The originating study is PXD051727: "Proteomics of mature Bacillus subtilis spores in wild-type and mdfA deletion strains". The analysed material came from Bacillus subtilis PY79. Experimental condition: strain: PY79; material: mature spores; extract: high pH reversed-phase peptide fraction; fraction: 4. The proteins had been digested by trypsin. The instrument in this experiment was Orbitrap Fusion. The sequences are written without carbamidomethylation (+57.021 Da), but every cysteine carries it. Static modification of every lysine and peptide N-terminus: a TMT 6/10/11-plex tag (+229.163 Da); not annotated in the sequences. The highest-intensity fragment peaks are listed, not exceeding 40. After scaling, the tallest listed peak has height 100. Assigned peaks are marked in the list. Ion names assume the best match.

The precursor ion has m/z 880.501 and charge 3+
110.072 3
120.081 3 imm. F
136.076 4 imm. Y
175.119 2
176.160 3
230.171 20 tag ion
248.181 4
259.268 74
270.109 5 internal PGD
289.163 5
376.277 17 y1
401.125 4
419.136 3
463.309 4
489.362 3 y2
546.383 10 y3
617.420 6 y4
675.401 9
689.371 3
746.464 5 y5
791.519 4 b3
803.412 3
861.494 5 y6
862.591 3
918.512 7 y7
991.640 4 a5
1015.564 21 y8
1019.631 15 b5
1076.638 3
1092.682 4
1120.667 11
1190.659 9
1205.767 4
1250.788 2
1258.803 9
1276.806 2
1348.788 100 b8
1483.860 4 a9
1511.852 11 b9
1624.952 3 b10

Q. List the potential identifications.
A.
#1 GFKVETLDYLPGDEAGIK (prob. 0.99)

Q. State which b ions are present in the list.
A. b3, b5, b8, b9 and b10.